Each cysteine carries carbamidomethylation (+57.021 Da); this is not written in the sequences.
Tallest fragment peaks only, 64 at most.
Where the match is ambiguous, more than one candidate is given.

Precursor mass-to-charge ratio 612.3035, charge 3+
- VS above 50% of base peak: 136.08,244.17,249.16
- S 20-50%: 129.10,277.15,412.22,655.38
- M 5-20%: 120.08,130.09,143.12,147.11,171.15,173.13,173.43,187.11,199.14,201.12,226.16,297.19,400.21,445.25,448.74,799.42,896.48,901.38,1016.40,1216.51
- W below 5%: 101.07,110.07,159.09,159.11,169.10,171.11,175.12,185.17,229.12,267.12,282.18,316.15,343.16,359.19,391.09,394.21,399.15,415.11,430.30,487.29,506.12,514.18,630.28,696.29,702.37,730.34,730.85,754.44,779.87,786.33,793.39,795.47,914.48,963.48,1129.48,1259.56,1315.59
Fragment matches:
147.11: y1 +K
244.17: y2 +P
359.19: y3 +D
487.29: y4 +K
655.38: y6 +PA
754.44: y7 +V
914.48: y8 +C
1259.56: y11 +DDD
630.28: y11^2+
730.34: y13^2+ +SI
779.87: y14^2+ +V
277.15: b2 +YI
129.10: y1-H2O
130.09: y1-NH3
226.16: y2-H2O
896.48: y8-H2O
448.74: y8-H2O^2+
445.25: b4-H2O
249.16: a2
159.11: int. VS-CO
169.10: int. PA
173.13: int. SI-CO
187.11: int. VS
201.12: int. SI
229.12: int. ID
297.19: int. PAK
316.15: int. SID
391.09: int. DDC
412.22: int. PAKD
506.12: int. DDDC
136.08: Imm-Y
730.85: y13^2+ isotope
Match: YIVSIDDDCVPAKDPK (confidence 0.99)
Molecular formula: C80H127N19O28S
Theoretical neutral mass: 1833.8819 Da
Mass error: +3.7 ppm
Intensity explained: 78%
Cleavages seen: 10 of 15
Observed mass: 1833.889 Da
Order not fixed by the main ion series: Y1-I2, S4-I5, P11-A12

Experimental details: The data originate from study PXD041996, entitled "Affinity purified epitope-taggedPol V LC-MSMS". Organism: Arabidopsis thaliana. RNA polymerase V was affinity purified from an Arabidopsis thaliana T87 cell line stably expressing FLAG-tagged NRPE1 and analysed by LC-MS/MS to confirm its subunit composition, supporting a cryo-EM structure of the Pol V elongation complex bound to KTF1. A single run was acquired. Sample details: strain: T87 cell line; material: cultured cells; genotype: stably expressing 3xFLAG-10xHis-NRPE1 and GFP; extract: anti-FLAG affinity purified Pol V complex; medium: JPL3 medium. Enzymatic digestion was performed using trypsin. MS instrument: Q Exactive | fragmentation: HCD.